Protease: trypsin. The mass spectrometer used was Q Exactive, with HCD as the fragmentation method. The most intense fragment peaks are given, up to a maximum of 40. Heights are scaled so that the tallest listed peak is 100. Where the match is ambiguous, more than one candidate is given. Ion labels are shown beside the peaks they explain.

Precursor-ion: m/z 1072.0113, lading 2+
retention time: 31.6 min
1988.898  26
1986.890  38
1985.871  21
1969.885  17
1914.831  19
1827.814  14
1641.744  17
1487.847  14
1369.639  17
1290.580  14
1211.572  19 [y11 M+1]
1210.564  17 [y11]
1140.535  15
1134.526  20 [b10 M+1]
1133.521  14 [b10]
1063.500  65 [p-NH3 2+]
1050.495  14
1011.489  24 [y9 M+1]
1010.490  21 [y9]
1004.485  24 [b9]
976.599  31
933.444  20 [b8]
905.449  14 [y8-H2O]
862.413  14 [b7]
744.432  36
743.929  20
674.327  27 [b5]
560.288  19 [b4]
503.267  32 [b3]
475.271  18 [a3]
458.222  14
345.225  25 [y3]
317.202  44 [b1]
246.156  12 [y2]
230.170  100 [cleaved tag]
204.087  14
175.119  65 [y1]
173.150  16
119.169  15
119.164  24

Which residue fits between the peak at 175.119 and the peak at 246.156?
A gap of 71.037 fits alanine (A), residue mass 71.037.

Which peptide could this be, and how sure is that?
[TMT6plex]-SGEGNTSAAESSFSQEVAR
Estimated confidence: 0.99

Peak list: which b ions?
b1, b3, b4, b5, b7, b8, b9 and b10.

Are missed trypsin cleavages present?
Missed sites: 0.

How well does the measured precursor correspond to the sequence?
Referenced to the computed m/z of 1072.0087, the error is +2.4 ppm.

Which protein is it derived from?
Nucleoprotein TPR (Tpr, F1MA98), residues 2034 to 2052.